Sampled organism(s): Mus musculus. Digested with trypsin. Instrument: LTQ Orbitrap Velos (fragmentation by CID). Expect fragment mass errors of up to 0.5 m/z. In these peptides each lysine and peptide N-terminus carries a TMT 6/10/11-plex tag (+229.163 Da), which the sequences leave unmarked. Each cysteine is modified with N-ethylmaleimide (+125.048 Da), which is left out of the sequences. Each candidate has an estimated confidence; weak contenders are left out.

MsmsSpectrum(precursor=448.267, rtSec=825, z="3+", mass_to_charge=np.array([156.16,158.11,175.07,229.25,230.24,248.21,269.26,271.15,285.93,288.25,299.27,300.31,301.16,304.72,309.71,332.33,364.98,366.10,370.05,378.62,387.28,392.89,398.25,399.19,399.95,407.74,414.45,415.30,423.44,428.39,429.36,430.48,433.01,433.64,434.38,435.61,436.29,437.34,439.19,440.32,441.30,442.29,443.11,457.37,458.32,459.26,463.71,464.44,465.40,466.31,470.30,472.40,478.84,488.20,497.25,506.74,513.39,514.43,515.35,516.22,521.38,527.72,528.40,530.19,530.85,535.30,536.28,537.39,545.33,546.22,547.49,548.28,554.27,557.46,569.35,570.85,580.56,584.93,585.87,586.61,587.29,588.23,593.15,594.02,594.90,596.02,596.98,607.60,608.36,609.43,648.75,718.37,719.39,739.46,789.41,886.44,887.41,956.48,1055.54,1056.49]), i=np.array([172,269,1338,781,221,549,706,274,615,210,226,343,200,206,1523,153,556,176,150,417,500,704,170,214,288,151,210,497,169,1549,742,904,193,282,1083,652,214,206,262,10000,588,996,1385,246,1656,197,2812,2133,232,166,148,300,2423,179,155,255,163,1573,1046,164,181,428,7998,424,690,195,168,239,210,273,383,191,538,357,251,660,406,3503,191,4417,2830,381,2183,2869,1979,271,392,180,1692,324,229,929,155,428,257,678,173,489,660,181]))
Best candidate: ARPAMEAVIR
Confidence in the match: 99%
Competing matches: -
Mods: only the fixed ones; Explained intensity: 49%; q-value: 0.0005; Observed mass: 1341.779 Da; Order taken from the database: A1-R2
Matched peaks: y1 (175.07), y2 (288.25), y3 (387.28), y4 (458.32), y5 (587.29), y6 (718.37), y7 (789.41), y8 (886.44), b2 (457.37), b3 (554.27), b6^2 (443.11), b7 (956.48), b7^2 (478.84), b8 (1055.54), b8^2 (528.40), b9^2 (584.93), b4-NH3 (608.36), b6-H2O^2 (434.38), y4-H2O or b2-NH3 (440.32), parent-H2O^3 (442.29), y4 isotope (459.26), y5 isotope (588.23), b4-NH3 isotope (609.43), y6 isotope (719.39), y8 isotope (887.41), b8 isotope (1056.49)